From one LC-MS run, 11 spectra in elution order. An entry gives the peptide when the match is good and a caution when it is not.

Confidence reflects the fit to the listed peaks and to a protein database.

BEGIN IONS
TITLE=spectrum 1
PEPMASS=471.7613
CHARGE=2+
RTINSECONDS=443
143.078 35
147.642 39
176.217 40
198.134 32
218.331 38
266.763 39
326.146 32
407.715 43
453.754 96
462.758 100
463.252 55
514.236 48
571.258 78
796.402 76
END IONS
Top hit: GGRNEGPKK - likely, 70%
Peak annotations: 326.146 is b7-17^2+, 462.758 is parent-18^2+, 463.252 is parent-17^2+, 514.236 is b5, 571.258 is b6, 796.402 is b8

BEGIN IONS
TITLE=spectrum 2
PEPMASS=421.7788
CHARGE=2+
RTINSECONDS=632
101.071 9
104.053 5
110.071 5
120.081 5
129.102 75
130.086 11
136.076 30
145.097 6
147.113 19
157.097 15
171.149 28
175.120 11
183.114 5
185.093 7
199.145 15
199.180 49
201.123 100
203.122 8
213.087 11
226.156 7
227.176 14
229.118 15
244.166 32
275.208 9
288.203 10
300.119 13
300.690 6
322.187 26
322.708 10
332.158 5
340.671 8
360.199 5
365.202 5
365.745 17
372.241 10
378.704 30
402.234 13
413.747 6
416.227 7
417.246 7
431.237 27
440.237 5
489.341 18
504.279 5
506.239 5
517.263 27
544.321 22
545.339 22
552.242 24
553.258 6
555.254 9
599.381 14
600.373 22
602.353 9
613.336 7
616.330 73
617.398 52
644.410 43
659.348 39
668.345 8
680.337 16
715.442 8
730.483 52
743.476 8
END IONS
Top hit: VVVKEIR - very likely, 90%
PTMs: none
Formula: C38H71N11O10
Peak annotations: 171.149 is a2, 175.120 is y1, 199.145 is b2, 288.203 is y2, 322.708 is y5^2+, 372.241 is y6^2+, 417.246 is y3, 545.339 is y4, 644.410 is y5, 743.476 is y6

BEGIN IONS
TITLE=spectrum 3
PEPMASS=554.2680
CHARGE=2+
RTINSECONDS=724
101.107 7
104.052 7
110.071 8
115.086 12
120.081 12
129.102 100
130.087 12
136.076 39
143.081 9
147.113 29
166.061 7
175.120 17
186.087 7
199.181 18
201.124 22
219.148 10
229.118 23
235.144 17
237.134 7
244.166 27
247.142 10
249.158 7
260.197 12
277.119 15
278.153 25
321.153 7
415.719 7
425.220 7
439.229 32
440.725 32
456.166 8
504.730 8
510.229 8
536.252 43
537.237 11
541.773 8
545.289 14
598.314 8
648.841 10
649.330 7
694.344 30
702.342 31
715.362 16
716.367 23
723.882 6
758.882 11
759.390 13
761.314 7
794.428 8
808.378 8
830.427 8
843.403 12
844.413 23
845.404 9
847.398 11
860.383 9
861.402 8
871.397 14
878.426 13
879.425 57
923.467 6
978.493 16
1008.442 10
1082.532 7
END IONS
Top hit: no reliable match

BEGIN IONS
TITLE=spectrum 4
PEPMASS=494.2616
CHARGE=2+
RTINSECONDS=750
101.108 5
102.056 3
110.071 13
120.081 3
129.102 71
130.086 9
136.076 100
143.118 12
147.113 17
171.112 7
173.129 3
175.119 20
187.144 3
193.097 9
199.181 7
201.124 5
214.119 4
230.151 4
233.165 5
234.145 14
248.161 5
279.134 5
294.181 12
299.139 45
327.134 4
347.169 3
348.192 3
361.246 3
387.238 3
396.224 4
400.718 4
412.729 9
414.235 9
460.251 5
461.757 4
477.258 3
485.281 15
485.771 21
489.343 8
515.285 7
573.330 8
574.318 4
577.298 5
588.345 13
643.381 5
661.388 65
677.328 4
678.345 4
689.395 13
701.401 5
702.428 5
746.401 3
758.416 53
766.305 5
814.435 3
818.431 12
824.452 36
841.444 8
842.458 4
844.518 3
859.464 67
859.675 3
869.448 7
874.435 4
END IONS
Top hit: YYGDKLTK - very likely, 95%
PTMs: none
Formula: C46H70N10O14
Peak annotations: 101.108 is immonium K, 129.102 is y1-18, 130.086 is y1-17, 136.076 is immonium Y, 147.113 is y1, 230.151 is y2-18, 248.161 is y2, 299.139 is a2, 327.134 is b2, 361.246 is y3, 412.729 is y7^2+, 414.235 is internal GDKL, 489.343 is y4, 643.381 is y6-18, 661.388 is y6, 824.452 is y7
Probably co-isolated: KTGGALLGDR [z=2] - 175.119 is y1, 347.169 is y3, 460.251 is y4, 758.416 is y8, 859.464 is y9

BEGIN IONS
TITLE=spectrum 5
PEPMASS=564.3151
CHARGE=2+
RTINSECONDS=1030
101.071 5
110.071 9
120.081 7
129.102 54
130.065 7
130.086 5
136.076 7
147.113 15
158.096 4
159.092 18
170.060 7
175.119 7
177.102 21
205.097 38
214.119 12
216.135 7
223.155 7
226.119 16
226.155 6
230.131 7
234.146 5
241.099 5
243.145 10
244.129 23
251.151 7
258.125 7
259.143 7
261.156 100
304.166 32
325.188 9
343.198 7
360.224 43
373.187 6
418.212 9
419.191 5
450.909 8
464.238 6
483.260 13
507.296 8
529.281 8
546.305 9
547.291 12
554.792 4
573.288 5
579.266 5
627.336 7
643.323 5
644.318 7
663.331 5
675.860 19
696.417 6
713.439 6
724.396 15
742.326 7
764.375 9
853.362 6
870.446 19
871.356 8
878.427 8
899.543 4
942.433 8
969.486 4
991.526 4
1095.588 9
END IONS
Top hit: none found

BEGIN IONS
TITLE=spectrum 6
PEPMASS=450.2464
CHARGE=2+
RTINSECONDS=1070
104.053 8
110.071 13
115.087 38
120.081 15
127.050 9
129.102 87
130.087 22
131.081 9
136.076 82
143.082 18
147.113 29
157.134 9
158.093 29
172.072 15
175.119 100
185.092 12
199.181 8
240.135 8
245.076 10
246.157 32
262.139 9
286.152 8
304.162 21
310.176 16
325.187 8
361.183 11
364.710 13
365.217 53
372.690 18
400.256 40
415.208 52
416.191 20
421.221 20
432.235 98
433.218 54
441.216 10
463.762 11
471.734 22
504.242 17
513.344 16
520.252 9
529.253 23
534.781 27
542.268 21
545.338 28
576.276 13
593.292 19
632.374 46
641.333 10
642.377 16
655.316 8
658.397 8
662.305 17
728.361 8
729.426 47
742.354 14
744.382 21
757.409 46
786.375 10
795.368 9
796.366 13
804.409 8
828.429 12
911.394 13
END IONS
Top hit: AADELPGVK - very likely, 90%
PTMs: none
Formula: C39H66N10O14
Peak annotations: 115.087 is a2, 129.102 is y1-18, 130.087 is y1-17, 143.082 is b2, 147.113 is y1, 400.256 is y4, 513.344 is y5, 642.377 is y6, 757.409 is y7

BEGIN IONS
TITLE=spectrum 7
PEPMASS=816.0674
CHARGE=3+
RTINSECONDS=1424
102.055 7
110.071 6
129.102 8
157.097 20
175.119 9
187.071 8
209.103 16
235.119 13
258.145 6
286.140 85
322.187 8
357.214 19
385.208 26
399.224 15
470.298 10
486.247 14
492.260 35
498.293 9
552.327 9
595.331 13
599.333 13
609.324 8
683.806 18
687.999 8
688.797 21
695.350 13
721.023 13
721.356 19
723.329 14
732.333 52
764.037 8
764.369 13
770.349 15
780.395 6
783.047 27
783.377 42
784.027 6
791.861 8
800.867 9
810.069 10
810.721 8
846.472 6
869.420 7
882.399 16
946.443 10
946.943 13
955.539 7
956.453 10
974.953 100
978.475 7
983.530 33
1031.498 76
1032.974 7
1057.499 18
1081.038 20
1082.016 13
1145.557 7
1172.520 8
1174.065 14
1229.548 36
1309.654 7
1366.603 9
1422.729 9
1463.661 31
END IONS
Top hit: not identified

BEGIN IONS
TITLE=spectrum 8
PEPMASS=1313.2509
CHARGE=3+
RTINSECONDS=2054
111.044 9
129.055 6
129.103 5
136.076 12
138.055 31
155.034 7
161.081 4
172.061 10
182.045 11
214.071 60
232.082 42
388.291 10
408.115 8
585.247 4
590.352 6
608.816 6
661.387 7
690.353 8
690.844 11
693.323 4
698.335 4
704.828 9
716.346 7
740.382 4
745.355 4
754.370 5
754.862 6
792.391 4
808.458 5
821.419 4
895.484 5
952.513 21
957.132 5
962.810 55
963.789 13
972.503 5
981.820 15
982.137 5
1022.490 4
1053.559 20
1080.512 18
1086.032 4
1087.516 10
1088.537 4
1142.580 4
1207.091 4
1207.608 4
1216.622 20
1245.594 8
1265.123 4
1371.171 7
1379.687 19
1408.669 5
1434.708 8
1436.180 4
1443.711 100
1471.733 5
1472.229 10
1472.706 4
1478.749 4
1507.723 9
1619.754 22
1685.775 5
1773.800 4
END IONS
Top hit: unassigned

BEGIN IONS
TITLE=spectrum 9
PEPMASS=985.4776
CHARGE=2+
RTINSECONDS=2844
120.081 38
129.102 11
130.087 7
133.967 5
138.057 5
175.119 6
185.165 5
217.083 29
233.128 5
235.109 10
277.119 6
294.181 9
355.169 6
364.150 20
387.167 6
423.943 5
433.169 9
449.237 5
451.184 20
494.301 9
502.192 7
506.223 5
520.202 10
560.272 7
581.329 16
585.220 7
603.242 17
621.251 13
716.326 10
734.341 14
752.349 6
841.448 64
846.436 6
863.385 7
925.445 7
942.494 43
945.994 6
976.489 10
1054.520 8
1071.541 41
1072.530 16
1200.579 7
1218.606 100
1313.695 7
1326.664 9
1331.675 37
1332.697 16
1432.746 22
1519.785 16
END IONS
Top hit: unknown

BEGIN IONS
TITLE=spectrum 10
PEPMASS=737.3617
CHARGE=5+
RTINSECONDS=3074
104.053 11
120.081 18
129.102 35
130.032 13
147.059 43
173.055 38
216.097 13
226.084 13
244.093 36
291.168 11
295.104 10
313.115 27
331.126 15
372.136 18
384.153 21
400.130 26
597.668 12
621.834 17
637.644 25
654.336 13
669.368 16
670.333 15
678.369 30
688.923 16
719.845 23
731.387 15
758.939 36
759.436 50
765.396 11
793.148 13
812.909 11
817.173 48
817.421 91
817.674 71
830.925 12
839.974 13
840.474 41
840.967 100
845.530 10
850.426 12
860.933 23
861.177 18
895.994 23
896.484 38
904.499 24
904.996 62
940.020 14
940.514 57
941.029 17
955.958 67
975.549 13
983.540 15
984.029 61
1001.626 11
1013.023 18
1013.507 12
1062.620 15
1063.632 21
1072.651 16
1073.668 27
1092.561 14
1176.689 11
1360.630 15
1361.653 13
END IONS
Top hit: no confident match

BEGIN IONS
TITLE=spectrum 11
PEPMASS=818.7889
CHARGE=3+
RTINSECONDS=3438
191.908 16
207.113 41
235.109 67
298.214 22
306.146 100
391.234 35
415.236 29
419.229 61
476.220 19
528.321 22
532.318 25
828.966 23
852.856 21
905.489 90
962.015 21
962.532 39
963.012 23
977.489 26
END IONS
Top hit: AYAIIIPLGFIFIALFHHFNH - very likely, 90%
PTMs: none
Formula: C125H176N28O24
Peak annotations: 207.113 is a2, 235.109 is b2, 298.214 is internal AII, 306.146 is b3, 391.234 is a4, 415.236 is internal PLGF, 419.229 is b4, 528.321 is internal PLGFI, 532.318 is b5, 905.489 is y15^2+, 962.015 is y16^2+

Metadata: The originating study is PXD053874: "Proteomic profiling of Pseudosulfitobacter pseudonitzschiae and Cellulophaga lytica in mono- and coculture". The study's record names Cellulophaga lytica and Pseudosulfitobacter pseudonitzschiae. Protein cleavage by trypsin. MS/MS on Orbitrap Exploris 480, fragmentation by HCD.